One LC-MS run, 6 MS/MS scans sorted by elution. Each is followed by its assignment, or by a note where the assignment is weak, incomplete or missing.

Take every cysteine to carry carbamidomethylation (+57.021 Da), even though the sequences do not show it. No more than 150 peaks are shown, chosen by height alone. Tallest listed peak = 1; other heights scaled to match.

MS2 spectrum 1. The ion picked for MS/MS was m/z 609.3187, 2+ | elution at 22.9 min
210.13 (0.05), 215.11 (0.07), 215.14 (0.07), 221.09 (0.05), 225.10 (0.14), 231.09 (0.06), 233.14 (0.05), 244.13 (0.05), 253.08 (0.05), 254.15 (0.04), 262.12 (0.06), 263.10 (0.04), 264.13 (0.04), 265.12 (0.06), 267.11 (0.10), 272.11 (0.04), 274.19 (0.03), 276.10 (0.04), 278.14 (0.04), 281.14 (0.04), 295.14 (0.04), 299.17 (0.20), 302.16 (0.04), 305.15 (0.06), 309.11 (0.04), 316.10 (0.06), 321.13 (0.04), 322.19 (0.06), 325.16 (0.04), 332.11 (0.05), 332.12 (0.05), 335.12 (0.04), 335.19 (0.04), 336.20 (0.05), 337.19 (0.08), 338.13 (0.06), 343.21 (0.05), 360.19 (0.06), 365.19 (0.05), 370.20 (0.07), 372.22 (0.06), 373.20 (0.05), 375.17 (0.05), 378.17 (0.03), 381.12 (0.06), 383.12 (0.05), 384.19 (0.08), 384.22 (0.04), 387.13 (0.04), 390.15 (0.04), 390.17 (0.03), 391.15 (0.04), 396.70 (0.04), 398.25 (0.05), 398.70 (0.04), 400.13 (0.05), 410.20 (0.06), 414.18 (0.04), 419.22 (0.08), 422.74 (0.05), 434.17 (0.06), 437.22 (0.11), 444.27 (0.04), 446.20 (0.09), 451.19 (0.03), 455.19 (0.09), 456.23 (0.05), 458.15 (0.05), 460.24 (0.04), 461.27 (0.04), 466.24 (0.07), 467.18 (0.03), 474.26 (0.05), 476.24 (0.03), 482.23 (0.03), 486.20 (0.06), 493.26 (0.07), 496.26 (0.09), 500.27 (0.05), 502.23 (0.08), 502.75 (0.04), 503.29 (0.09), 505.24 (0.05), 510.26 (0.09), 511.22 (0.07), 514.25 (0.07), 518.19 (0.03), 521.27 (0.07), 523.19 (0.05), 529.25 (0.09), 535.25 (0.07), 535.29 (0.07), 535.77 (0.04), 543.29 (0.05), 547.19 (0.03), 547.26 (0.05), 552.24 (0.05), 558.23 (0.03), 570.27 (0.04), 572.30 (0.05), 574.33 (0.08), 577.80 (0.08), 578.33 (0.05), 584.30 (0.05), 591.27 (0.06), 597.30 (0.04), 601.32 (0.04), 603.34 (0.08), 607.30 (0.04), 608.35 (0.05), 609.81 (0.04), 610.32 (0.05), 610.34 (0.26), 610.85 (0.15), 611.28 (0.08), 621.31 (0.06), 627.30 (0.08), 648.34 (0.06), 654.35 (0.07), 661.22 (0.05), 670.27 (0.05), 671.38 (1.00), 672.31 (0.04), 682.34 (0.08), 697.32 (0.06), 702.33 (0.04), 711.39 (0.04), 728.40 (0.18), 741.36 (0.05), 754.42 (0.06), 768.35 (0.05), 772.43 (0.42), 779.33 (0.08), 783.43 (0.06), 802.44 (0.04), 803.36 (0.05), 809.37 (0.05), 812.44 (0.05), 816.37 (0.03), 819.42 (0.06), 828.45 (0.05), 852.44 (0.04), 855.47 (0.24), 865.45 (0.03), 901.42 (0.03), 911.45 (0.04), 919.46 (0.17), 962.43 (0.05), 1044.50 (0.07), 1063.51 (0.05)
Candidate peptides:
1) LGQM(ox)TPASQLR (prob. 0.99)
Formula: C50H88N16O17S
Error: -0.5 ppm
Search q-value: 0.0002
Neutral mass: 1216.623 Da
Order not shown by the fragments: L1-Q3, S8-R11
Ion assignments: y6 = 671.38 | y7 = 772.43 | y8-CH4SO = 855.47 | b3 = 299.17 | y8 = 919.46 | y4 = 503.29 | b4 = 446.20 | b5-H2O = 529.25 | y5 = 574.33 | int PASQ = 384.19 | y6-NH3 = 654.35 | y7-H2O = 754.42 | int GQM(ox)T = 434.17 | y6++ = 336.20 | b5 = 547.26 | y3-H2O = 398.25

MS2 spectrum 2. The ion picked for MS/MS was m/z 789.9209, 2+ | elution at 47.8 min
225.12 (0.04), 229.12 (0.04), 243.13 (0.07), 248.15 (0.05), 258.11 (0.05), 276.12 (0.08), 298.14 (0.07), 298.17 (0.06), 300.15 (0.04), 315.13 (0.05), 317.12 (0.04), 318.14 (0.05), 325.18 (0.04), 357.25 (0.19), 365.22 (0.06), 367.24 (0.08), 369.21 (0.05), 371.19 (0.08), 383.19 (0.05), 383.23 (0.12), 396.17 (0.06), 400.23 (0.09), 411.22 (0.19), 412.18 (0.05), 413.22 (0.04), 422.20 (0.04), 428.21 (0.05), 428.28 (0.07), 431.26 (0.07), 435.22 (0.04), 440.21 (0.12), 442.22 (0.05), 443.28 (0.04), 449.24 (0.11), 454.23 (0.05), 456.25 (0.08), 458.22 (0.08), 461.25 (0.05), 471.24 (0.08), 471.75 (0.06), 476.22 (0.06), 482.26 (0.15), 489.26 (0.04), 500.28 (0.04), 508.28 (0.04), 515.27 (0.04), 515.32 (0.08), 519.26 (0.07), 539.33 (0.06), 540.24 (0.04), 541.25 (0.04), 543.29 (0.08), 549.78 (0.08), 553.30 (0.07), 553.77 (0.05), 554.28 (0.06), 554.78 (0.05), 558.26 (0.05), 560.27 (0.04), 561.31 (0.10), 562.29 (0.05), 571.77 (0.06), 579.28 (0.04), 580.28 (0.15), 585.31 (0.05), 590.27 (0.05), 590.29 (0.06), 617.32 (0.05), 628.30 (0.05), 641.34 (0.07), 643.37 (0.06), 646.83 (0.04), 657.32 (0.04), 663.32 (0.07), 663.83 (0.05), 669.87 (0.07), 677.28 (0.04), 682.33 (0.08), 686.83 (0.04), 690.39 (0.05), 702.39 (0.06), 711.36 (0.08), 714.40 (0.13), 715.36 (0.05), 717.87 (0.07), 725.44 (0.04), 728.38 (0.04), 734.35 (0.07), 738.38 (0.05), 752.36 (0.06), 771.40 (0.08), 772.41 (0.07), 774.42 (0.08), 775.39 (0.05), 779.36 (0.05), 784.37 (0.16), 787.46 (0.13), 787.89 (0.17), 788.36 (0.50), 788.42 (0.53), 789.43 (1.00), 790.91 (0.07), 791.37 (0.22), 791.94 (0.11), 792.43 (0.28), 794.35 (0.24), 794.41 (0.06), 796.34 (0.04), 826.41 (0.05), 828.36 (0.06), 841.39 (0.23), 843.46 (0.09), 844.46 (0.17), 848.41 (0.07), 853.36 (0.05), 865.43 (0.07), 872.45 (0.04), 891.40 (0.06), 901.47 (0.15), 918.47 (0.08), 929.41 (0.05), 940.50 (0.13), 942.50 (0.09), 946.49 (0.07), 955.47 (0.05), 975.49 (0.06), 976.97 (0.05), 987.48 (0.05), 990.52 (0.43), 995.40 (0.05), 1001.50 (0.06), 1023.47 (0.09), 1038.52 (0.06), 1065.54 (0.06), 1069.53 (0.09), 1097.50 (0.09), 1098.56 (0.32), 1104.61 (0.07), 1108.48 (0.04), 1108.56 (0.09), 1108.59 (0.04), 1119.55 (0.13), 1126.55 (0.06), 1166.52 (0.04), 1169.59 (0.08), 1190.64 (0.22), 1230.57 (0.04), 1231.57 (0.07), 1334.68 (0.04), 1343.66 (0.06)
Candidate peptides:
1) TSSLSLFEAQSAPLK (prob. 0.99)
Formula: C70H115N17O24
Error: -1.8 ppm
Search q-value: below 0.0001
Neutral mass: 1577.827 Da
Order not shown by the fragments: T1-S3, S5-L6, P13-K15
Ion assignments: y9 = 990.52 | y11 = 1190.64 | y3 = 357.25 | y7 = 714.40 | y8 = 843.46 | b4-H2O = 371.19 | b9-H2O = 918.47 | b3 = 276.12 | y5 = 515.32 | y10-H2O++ = 543.29 | b5-H2O = 458.22 | y4 = 428.28 | b8 = 865.43 | y6 = 643.37 | b3-H2O = 258.11 | y8-H2O++ = 413.22

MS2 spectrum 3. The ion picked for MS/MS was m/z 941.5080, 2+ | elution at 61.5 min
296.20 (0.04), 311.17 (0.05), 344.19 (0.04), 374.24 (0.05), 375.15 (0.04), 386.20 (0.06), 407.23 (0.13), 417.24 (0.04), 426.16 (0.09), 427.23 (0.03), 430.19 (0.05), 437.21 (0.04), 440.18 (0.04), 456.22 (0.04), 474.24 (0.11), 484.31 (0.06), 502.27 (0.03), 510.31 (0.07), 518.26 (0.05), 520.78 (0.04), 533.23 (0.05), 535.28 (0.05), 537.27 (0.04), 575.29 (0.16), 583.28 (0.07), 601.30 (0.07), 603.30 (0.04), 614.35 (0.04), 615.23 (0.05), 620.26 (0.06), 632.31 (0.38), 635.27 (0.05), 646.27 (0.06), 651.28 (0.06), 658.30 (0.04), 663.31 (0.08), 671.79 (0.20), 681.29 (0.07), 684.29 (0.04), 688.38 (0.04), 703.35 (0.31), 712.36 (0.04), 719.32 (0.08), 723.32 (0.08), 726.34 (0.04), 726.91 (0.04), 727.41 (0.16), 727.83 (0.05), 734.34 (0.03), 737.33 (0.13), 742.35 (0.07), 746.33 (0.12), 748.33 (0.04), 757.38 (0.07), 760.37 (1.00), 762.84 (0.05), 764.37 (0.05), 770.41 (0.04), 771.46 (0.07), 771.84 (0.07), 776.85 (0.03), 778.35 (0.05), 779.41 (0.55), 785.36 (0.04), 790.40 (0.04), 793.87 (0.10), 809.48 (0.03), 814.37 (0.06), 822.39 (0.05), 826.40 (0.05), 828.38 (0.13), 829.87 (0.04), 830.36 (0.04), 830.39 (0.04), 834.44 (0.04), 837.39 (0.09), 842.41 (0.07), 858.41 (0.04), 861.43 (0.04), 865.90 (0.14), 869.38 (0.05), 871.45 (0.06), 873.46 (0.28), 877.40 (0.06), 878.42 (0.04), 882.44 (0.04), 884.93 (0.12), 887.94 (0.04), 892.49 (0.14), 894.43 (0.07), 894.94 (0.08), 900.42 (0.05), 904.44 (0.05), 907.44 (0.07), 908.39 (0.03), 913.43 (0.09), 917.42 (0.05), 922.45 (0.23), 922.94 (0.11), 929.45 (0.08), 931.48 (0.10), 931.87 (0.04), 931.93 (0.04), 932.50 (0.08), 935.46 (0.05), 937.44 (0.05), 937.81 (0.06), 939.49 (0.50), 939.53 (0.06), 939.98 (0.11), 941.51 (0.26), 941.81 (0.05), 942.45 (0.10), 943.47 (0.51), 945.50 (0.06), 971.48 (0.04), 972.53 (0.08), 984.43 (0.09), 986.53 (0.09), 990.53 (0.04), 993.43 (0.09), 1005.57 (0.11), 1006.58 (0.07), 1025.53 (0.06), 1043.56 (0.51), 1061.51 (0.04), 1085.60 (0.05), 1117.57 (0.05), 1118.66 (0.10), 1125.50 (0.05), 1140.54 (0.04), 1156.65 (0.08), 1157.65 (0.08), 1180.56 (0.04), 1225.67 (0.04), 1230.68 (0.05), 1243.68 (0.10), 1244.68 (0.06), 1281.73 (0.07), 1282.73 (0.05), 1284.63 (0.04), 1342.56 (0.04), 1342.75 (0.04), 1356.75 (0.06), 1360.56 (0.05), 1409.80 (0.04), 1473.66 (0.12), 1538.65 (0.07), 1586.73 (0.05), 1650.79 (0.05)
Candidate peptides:
1) TLGNSQYILLPFQPYK (prob. 0.99)
Formula: C90H136N20O24
Error: -1.2 ppm
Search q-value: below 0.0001
Neutral mass: 1881.001 Da
Order not shown by the fragments: T1-L2, G3-N4, P11-F12, P14-K16
Ion assignments: y6 = 779.41 | precursor++ = 941.51 | y7 = 892.49 | y3 = 407.23 | b7-H2O = 746.33 | y8 = 1005.57 | y9 = 1118.66 | precursor-H2O++ = 932.50 | b9-H2O = 972.53 | b6-H2O = 583.28 | y10 = 1281.73 | b6 = 601.30 | b4 = 386.20 | b10-H2O = 1085.60 | y4-NH3 = 518.26 | b7 = 764.37 | y10 isotope = 1282.73 | y4 = 535.28 | y11 = 1409.80 | y14++ = 834.44 | b9 = 990.53

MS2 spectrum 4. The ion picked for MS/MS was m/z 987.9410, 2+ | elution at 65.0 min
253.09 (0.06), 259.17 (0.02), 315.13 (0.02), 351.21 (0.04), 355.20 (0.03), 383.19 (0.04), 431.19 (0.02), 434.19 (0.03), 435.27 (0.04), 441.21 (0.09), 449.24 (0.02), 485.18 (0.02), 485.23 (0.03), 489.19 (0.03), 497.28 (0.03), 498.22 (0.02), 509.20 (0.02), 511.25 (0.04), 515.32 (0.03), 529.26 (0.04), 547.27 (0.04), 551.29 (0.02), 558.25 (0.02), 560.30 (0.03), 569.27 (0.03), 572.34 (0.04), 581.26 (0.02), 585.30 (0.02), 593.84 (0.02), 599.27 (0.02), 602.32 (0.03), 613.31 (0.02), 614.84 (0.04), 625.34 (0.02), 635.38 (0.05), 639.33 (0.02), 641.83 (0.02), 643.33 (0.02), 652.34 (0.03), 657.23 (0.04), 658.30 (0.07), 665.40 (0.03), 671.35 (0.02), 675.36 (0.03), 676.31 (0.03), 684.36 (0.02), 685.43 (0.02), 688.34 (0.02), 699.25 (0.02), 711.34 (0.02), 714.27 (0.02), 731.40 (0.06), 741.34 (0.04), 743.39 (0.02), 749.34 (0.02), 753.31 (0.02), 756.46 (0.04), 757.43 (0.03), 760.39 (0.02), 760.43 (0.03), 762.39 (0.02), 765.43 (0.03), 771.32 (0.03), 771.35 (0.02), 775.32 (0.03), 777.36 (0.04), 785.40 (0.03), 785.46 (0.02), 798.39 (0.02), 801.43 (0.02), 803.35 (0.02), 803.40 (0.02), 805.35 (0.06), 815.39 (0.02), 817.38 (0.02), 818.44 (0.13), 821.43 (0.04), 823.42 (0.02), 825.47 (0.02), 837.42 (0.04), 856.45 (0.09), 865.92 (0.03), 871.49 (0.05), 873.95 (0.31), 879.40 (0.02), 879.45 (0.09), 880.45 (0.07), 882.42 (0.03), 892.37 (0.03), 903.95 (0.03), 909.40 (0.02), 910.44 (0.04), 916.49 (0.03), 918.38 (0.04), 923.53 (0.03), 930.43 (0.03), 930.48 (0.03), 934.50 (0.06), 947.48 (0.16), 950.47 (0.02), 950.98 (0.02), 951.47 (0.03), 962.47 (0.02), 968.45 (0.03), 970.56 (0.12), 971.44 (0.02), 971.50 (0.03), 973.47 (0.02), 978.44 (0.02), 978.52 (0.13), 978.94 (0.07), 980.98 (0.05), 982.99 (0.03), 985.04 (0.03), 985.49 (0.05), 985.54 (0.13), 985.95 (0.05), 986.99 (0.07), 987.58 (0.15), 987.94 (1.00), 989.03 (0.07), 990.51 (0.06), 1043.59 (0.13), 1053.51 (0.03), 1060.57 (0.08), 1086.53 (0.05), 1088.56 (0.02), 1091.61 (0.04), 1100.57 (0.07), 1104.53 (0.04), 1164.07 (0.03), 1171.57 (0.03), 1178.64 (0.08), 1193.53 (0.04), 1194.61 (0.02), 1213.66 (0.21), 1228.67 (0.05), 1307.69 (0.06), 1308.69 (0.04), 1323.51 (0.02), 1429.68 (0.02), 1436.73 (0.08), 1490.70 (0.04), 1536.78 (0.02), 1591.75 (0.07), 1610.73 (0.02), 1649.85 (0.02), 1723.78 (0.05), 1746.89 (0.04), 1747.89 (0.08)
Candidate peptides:
1) DHMTGDYFENIGGMLFK (prob. 0.90)
Formula: C88H127N21O27S2
Error: +1.2 ppm
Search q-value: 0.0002
Neutral mass: 1973.867 Da
Order not shown by the fragments: G5-D6, Y7-N10, G12-K17
Ion assignments: precursor++ = 987.94 | precursor-H2O++ = 978.94 | y14 = 1591.75 | b2 = 253.09 | y9-H2O = 990.51 | y13 = 1490.70 | b6 = 657.23 | y16++ = 930.43 | y6 = 652.34 | y7 = 765.43 | b11 = 1323.51 | b4 = 485.18

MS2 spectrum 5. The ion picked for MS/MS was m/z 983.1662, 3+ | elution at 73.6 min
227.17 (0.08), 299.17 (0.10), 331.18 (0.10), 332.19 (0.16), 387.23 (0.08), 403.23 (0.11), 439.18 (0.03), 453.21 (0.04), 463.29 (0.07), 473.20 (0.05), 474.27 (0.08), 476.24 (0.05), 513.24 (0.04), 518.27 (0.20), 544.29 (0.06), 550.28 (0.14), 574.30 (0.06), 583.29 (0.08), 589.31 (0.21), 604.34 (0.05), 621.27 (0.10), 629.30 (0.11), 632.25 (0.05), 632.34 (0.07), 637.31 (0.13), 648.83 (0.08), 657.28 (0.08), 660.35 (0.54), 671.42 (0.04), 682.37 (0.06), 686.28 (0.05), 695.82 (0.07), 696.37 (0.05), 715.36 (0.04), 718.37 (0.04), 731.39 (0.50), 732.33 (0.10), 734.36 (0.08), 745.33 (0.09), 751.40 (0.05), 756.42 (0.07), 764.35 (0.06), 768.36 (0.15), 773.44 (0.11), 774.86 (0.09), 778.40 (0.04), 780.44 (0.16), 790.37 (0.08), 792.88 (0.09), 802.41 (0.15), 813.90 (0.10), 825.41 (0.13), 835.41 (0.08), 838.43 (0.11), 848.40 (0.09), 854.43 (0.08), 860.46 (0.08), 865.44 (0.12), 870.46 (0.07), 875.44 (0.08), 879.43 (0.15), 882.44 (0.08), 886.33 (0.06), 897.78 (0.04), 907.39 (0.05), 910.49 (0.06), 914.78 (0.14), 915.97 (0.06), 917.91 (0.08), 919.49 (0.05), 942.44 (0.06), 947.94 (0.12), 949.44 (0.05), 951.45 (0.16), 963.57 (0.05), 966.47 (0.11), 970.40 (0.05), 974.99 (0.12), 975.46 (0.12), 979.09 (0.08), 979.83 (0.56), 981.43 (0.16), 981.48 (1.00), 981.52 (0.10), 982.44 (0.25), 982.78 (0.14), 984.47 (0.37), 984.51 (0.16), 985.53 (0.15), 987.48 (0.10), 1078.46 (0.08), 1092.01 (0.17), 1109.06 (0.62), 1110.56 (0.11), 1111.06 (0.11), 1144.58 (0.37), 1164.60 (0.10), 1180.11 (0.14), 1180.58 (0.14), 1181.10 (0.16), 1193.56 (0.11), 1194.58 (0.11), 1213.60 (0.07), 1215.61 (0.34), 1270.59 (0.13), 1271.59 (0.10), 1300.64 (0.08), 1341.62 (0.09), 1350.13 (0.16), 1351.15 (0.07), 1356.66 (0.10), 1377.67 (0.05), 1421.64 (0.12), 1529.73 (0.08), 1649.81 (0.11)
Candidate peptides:
1) AFIWAAAPEEVLPEWPEPMHVFGVPK (prob. 0.60)
Neutral mass: 2946.477 Da
Ion assignments: y19++ = 1109.06 | b6 = 660.35 | b7 = 731.39 | y20++ = 1144.58 | y22++ = 1215.61 | b5 = 589.31 | b4 = 518.27 | b3 = 332.19 | y13-NH3++ = 768.36 | y21++ = 1180.11 | y14++ = 825.41 | y14 = 1649.81 | y24-NH3++ = 1356.66 | y17-NH3++ = 987.48

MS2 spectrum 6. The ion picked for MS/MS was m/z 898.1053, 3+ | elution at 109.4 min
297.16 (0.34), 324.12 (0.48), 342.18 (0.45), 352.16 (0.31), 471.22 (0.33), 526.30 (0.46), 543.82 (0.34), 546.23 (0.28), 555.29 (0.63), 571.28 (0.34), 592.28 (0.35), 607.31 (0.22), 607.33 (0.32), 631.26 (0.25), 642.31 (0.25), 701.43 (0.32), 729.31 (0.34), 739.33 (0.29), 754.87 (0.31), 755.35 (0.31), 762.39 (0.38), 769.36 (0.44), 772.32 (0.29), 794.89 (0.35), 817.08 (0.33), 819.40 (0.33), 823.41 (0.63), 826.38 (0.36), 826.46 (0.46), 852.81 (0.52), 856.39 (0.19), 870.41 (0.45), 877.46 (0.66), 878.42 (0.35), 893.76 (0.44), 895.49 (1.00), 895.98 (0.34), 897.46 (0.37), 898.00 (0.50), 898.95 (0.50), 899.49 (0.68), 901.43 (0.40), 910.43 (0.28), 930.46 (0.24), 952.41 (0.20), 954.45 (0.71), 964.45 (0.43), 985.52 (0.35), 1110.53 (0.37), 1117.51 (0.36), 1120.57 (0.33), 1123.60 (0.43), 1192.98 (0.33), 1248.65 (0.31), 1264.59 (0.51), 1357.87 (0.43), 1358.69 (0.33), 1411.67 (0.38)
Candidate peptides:
1) MDVVFYTLQLAFFYMDFDLVSK (prob. 0.90)
Formula: C130H186N24O34S2
Error: -2.4 ppm
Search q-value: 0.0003
Neutral mass: 2691.294 Da
Order not shown by the fragments: M1-F5, L8-A11, D16-K22
Ion assignments: y8 = 954.45 | y7 = 823.41 | y10 = 1264.59 | y11 = 1411.67 | y9 = 1117.51 | b5 = 592.28 | b6 = 755.35 | y15-NH3++ = 910.43 | b7 = 856.39

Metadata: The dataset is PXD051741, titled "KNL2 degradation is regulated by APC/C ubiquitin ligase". Organism(s): Arabidopsis thaliana. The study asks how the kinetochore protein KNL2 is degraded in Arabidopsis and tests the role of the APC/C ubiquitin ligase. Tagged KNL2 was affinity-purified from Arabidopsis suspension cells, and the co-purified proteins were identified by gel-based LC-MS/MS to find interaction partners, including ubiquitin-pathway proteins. Conditions of this sample: extract: IgG bead affinity purification, in-gel tryptic digest. For digestion, trypsin was used. Instrument for these spectra: maXis.